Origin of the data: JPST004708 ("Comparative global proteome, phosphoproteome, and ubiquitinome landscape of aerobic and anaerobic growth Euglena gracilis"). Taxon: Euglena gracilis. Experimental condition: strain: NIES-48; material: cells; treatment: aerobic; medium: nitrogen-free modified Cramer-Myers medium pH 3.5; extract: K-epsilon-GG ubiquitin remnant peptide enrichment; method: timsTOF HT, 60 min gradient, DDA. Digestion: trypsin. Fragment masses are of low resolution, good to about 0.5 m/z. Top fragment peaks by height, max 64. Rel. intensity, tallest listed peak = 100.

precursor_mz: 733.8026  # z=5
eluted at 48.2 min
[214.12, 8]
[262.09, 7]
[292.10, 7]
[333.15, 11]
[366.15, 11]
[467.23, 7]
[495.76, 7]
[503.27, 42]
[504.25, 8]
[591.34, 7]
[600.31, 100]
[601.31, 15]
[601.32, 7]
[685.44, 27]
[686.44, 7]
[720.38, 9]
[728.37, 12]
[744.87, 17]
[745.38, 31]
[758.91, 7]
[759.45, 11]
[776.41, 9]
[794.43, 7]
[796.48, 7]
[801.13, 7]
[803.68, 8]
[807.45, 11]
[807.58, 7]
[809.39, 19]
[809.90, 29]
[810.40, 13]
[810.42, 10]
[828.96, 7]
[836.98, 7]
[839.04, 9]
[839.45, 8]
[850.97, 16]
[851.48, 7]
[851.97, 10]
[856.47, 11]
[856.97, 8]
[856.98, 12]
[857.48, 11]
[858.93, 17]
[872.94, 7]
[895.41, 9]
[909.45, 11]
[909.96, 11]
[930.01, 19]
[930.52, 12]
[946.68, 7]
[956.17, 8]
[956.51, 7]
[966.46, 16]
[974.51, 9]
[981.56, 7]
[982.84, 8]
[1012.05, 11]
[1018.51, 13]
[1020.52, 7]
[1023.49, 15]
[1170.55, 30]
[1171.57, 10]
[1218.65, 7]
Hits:
1. AGIIVHEPTVVNKSAIAFTVEGFRDTLAQPAVADK - 99%
Modified residues: none | Elemental formula: C165H266N44O50 | Calculated mass: 3663.9624 Da | From protein: Ubiquinol-cytochrome-c reductase complex core protein 2, mitochondrial (P43265) | Position in protein: 122-156 | Precursor neutral mass: 3663.977 Da | Order not shown by the fragments: A1-H6, P8-A15, G22-A28, A31-V32, D34-K35
Peak annotations:
  262.09 y2
  333.15 y3
  503.27 y5
  600.31 y6
  728.37 y7
  744.87 y14²⁺
  809.39 y15²⁺
  858.93 y16²⁺
  909.96 y17²⁺
  1018.51 y19²⁺
  591.34 b6
  720.38 b7
  758.91 b15²⁺
  850.97 b17²⁺
  895.41 y9-NH3
  214.12 a3
  504.25 y5 M+1
  601.31 y6 M+1